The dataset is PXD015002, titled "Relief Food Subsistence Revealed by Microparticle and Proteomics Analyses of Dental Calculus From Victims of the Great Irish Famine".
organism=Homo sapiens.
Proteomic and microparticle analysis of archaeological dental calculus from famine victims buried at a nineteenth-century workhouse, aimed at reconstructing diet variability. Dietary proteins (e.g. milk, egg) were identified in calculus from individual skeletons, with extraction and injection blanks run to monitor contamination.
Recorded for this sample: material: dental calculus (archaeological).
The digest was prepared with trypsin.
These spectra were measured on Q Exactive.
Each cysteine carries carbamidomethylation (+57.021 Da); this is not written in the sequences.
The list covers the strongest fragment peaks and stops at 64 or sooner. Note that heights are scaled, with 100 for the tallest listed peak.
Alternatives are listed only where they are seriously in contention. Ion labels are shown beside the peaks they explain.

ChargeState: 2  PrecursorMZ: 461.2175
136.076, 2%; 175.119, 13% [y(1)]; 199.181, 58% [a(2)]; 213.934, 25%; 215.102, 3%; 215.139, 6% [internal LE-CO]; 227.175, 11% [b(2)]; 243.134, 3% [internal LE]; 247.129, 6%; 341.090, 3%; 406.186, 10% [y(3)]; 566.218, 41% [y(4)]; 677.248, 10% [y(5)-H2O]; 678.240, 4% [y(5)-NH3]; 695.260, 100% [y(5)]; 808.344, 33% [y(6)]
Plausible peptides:
- LLECCAR (prob. 99%)
PTMs: only the fixed ones
Monoisotopic mass: 920.4208 Da
Matched intensity: 88%
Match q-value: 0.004
Protein's organism: Homo sapiens
Residues whose order the peaks leave open: C5-A6